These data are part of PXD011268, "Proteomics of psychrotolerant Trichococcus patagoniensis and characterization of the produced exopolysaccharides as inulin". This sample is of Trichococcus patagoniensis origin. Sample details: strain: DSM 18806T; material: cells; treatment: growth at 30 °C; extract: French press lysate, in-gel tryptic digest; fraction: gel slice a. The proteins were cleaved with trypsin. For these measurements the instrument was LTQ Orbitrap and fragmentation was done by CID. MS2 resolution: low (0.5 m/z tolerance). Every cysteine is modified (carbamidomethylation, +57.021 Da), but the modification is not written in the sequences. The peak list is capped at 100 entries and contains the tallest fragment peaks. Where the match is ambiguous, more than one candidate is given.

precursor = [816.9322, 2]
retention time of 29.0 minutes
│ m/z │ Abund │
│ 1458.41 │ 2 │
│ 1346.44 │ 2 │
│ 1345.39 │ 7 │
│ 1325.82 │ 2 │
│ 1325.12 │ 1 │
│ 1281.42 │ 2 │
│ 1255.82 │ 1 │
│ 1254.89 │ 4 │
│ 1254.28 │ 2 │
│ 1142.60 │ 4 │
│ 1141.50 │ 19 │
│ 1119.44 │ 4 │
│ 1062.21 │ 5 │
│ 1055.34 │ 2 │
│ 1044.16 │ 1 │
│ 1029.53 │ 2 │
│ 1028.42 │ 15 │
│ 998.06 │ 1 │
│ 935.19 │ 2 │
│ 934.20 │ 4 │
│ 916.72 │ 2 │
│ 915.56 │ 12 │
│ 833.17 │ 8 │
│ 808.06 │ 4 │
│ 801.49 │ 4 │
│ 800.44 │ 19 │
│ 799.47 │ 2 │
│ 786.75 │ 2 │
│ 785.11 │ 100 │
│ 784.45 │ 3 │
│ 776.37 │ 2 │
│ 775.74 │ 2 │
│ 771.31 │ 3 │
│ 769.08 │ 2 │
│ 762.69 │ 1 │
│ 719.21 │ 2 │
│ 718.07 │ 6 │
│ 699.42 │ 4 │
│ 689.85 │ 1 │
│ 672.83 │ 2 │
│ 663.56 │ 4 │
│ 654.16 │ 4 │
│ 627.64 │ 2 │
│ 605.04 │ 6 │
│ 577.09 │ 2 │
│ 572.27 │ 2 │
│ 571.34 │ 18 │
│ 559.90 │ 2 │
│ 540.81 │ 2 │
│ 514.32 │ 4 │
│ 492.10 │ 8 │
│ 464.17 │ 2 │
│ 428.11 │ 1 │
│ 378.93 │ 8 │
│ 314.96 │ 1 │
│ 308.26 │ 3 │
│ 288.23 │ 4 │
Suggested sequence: M(+15.99)CAILLDTKGPEIR - high
Precursor error: +7.6 ppm
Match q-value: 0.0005
Protein: Pyruvate kinase (C8U37_10753, A0A2T5ILI6)
Residues: 60-73
Protein's organism: Trichococcus patagoniensis
Measured neutral mass: 1631.850 Da
Stretches of unproven order: M1-C2, P11-E12, I13-R14
Fragment matches: 288.23 = y2 +IR; 514.32 = y4 +PE; 699.42 = y6 +KG; 800.44 = y7 +T; 915.56 = y8 +D; 1028.42 = y9 +L; 1141.50 = y10 +L; 663.56 = y12++ +AI; 378.93 = b3 +M(+15.99)CA; 492.10 = b4 +I; 605.04 = b5 +L; 718.07 = b6 +L; 833.17 = b7 +D; 934.20 = b8 +T; 1062.21 = b9 +K; 1119.44 = b10 +G; 1345.39 = b12 +PE; 571.34 = y5 or y10++; 719.21 = b6 13C; 801.49 = y7 13C; 916.72 = y8 13C; 935.19 = b8 13C; 1029.53 = y9 13C; 1142.60 = y10 13C; 1346.44 = b12 13C